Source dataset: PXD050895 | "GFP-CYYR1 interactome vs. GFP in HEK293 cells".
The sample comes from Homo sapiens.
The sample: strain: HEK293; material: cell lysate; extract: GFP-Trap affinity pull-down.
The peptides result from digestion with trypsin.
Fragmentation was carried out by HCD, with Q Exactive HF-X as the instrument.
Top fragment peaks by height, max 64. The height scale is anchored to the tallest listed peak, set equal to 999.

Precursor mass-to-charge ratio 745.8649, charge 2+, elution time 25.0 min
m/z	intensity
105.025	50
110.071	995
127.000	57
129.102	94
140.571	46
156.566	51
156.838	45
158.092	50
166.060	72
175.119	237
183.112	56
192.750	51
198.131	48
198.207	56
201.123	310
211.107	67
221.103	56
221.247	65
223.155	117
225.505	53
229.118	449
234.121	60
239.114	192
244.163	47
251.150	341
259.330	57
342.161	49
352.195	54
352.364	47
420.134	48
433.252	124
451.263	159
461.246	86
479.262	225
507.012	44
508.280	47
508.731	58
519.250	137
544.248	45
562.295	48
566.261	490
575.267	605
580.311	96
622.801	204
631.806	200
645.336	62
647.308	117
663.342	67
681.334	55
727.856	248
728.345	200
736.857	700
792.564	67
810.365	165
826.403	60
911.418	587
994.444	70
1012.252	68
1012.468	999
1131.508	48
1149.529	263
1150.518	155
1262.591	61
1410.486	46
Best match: EVLHTTYQSQER (confidence 0.99)
PTMs: none | Calculated mass: 1489.7161 Da | Precursor error: -0.6 ppm | From protein: Nuclear prelamin A recognition factor (NARF, Q9UHQ1) | Location: 436-447 | Species: Homo sapiens | Measured neutral mass: 1489.715 Da
Fragment assignments: [(175.119, "y1"), (519.250, "y4"), (647.308, "y5"), (810.365, "y6"), (911.418, "y7"), (1012.468, "y8"), (1149.529, "y9"), (575.267, "y9++"), (1262.591, "y10"), (631.806, "y10++"), (681.334, "y11++"), (229.118, "b2"), (479.262, "b4"), (580.311, "b5"), (158.092, "y1-NH3"), (994.444, "y8-H2O"), (1131.508, "y9-H2O"), (566.261, "y9-H2O++"), (622.801, "y10-H2O++"), (211.107, "b2-H2O"), (461.246, "b4-H2O"), (562.295, "b5-H2O"), (663.342, "b6-H2O"), (826.403, "b7-H2O"), (201.123, "a2"), (451.263, "a4"), (736.857, "p-H2O++"), (221.103, "int HT-H2O"), (223.155, "int LH-CO"), (239.114, "int HT"), (251.150, "int LH"), (352.195, "int LHT"), (110.071, "imm H")]